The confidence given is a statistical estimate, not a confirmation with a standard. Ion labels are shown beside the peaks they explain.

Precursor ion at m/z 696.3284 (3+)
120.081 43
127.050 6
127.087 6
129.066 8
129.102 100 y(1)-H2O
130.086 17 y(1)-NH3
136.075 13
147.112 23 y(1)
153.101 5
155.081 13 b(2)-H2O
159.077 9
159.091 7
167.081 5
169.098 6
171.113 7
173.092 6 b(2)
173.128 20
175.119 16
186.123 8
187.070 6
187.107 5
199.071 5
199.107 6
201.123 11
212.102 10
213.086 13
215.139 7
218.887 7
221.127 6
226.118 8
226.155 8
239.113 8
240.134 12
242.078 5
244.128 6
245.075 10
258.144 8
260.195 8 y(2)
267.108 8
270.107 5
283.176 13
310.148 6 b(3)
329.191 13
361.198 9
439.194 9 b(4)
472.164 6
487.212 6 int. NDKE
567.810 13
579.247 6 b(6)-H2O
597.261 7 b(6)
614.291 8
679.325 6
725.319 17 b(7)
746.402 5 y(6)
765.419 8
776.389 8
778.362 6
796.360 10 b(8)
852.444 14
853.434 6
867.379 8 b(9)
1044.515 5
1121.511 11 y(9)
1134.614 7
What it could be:
1. ATHESAQAAVDEMNDKEIK [very high, 99%]
Mods: none | Monoisotopic mass: 2085.9637 Da | Error: -0.2 ppm | Bond coverage: 11 of 18 | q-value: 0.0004 | Observed mass: 2085.963 Da | Order not fixed by the main ion series: A1-T2, S5-A6, D11-M13, N14-E17

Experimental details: Trypsin shaving of 1e9 conidia for 5 min at 37 C, filtered, acidified, dried; nanoLC (C18, 90 min gradient) on Q Exactive HF, Top15 DDA, positive mode. The sample: material: conidial surface peptides (trypsin shaving); medium: potato dextrose agar. Protein digestion was performed with trypsin. These spectra were measured on Q Exactive HF.